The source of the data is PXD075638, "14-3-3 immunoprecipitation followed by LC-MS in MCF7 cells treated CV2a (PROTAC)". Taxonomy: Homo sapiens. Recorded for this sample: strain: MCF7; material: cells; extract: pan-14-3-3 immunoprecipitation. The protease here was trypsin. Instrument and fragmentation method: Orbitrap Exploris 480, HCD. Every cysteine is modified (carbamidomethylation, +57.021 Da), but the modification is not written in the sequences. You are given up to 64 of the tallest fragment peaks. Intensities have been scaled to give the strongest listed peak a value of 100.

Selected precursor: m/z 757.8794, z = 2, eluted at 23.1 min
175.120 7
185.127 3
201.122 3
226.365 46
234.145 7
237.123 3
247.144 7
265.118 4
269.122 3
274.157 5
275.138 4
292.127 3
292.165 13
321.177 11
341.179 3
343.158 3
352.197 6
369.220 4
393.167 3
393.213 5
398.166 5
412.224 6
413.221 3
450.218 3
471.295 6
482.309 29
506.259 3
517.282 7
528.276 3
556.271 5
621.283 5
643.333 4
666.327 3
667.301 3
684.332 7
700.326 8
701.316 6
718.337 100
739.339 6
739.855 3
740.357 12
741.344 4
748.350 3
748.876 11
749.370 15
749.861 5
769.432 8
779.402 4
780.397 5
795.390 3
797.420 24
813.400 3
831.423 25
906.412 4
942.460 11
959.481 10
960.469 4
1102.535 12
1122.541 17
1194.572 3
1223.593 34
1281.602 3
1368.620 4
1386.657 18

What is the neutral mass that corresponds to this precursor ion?
M = (m/z − 1.00728) × 2 = 1513.744 Da.

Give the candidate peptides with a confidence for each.
KYTYQLPGNESSK [very high]

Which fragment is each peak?
y2 (234.15); internal YT-CO (237.12); internal YT (265.12); internal PGN (269.12); b2-H2O (274.16); b2-NH3 (275.14); internal YQ (292.13); b2 (292.17); y3 (321.18); b3 (393.21); internal PGNE (398.17); y4 (450.22); internal TYQL (506.26); b4 (556.27); y6 (621.28); b5-H2O (666.33); b5-NH3 (667.30); b5 (684.33); y7-H2O (700.33); y7-NH3 (701.32); y7 (718.34); precursor-H2O++ (748.88); precursor-NH3++ (749.37); b6-H2O (779.40); b6-NH3 (780.40); b6 (797.42); y8-H2O (813.40); y8 (831.42); y9-NH3 (942.46); y9 (959.48); y10 (1122.54); b10 (1194.57); y11 (1223.59); b11 (1281.60); b12 (1368.62); y12 (1386.66)

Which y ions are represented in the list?
y2, y3, y4, y6, y7, y8, y9, y10, y11 and y12.

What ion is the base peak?
The identity of the m/z 718.337 peak is y7: the last 7 residues (PGNESSK), charge 1+.

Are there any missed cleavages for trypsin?
The sequence shows 1: after K1.